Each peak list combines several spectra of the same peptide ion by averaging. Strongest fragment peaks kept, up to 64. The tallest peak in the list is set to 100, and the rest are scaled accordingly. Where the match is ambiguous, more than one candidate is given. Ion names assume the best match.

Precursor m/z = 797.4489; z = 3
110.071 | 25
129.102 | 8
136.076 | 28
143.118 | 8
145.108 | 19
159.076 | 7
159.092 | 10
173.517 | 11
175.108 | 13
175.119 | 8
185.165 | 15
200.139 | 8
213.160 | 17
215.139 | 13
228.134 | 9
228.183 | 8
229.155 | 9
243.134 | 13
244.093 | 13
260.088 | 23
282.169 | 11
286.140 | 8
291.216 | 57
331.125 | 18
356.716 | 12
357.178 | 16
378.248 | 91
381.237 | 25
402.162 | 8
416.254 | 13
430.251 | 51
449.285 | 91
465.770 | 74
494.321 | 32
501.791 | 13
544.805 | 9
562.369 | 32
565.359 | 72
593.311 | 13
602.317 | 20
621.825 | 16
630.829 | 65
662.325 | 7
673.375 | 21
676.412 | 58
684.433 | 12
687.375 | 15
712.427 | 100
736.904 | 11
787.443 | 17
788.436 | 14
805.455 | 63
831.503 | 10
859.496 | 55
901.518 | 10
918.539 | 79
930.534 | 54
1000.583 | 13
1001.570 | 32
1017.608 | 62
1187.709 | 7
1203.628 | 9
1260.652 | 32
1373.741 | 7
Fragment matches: 110.07 = immonium H, 145.11 = tag ion, 159.08 = int. AS, 185.17 = int. VL-CO, 200.14 = int. NL-CO, 213.16 = int. VL, 215.14 = int. LE-CO, 228.13 = int. NL, 243.13 = int. LE, 244.09 = int. EN, 260.09 = int. SDG, 282.17 = b1, 286.14 = int. DGI, 291.22 = y1, 331.13 = int. ASDG, 356.72 = b5 2+, 357.18 = int. LEN, 378.25 = y2, 381.24 = b2, 430.25 = b6 2+, 449.29 = y3, 465.77 = b7 2+, 494.32 = b3, 544.81 = b9 2+, 562.37 = y4, 565.36 = b4, 593.31 = b10-H2O 2+, 602.32 = b10 2+, 621.83 = b11-H2O 2+, 630.83 = b11 2+, 676.41 = y5, 684.43 = a5, 687.38 = b12 2+, 712.43 = b5, 736.90 = b13 2+, 787.44 = y6-H2O, 788.44 = y6-NH3, 805.46 = y6, 831.50 = a6, 859.50 = b6, 901.52 = y7-NH3, 918.54 = y7, 930.53 = b7, 1000.58 = y8-NH3, 1001.57 = b8, 1017.61 = y8, 1187.71 = y10, 1203.63 = b10, 1260.65 = b11, 1373.74 = b12
Candidates, best first:
#1 (+144.10)-HVLAFFAASDGIVLENLASK(+144.10), probability 99%
PTMs: an iTRAQ 4-plex tag on the N-terminus and an iTRAQ 4-plex tag on K20
Matched intensity: 90%

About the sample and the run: Material from Plasmodium falciparum was analysed. Ion dissociation was performed by HCD.